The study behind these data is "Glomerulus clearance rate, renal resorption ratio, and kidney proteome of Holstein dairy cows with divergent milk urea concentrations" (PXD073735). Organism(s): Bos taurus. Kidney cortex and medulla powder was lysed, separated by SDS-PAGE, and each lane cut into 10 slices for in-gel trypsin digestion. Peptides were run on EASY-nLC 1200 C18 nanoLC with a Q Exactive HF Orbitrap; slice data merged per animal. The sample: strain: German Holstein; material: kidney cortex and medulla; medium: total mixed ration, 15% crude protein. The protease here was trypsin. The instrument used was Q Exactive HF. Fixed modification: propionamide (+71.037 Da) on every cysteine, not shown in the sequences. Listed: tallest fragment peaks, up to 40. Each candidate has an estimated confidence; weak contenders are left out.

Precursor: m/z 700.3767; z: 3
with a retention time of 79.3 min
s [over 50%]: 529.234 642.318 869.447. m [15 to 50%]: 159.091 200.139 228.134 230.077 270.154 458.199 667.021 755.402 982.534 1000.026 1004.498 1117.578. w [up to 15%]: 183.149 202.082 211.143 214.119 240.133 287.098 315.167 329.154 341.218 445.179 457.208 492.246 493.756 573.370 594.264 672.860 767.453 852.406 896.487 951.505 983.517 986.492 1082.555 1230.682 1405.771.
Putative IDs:
1) EKFSPLTSNLINLLAEN(-nh3)GR [medium, 70%]
Peak identities:
* 183.149 = internal-PL-CO
* 200.139 = internal-NL-CO
* 202.082 = internal-SN
* 211.143 = internal-PL
* 228.134 = internal-NL
* 240.133 = b2-H2O
* 315.167 = internal-SNL
* 329.154 = y3
* 341.218 = internal-NLI
* 458.199 = y4
* 492.246 = b4
* 493.756 = b9-H2O²⁺
* 529.234 = y5
* 642.318 = y6
* 672.860 = b12²⁺
* 755.402 = y7
* 852.406 = y8-NH3
* 869.447 = y8
* 982.534 = y9
* 986.492 = b9-H2O
* 1004.498 = b9
* 1117.578 = b10
* 1230.682 = b11